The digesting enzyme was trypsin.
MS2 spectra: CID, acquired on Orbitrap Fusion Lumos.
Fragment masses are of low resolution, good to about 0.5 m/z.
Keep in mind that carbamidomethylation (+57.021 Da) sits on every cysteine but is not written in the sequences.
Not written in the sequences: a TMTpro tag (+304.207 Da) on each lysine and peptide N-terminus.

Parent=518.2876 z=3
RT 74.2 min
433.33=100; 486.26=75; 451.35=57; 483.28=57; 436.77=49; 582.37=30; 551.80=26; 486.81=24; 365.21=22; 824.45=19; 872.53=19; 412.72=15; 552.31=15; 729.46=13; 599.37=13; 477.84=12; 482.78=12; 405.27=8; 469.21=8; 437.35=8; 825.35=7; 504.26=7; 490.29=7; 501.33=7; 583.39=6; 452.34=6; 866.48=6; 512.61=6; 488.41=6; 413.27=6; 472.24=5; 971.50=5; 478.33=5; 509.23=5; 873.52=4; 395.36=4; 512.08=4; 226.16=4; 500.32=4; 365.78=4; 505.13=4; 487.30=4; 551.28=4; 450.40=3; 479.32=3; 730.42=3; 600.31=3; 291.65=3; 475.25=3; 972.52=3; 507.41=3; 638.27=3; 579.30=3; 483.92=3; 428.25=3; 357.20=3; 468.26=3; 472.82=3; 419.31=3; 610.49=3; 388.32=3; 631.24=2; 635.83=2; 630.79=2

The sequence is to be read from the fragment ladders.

At charge 3+, a precursor m/z of 518.2876 gives a neutral mass of 1551.841 Da.

y ions, from the C-terminus, starting at water plus a proton (19.018):
y1 451.35: +432.33 = K(+304.21)
y2 582.37: +131.02 = M
y3 729.46: +147.09 = F
Intact peptide (MH+) less the final y ion: 823.39 = a gap that fits K(+304.21) + S, after taking off the terminal +304.21 (order open)

We read the b series from the N-terminus, starting from a proton (1.007):
b1 468.26: +467.25 = Y with the terminal +304.21
b2 599.37: +131.11 = M
b4 824.45: +225.08 = a gap that fits P + Q (order open)
b5 971.50: +147.05 = F
Subtract the last b ion from the whole peptide (MH+, less water): 563.34 = a gap that fits K(+304.21) + M (order open)

These singly charged ions give only part of the sequence: YM[gap 225.08]FMK.

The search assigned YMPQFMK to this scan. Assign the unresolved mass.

225.08 Da is PQ, whose residues add up to 225.111.
Whole peptide: calculated 1551.844 Da, measured 1551.841.

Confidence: 0.98
Ion assignments: y(3) 2+ at 365.21; b(4) 2+ at 412.72; y(1)-H2O at 433.33; y(1) at 451.35; y(1) isotope at 452.34; b(1) at 468.26; y(5) 2+ at 477.84; b(5) 2+ at 486.26; b(6) 2+ at 551.80; y(2) at 582.37; y(2) isotope at 583.39; b(2) at 599.37; b(2) isotope at 600.31; y(3) at 729.46; y(3) isotope at 730.42; b(4) at 824.45; b(4) isotope at 825.35; b(5) at 971.50; b(5) isotope at 972.52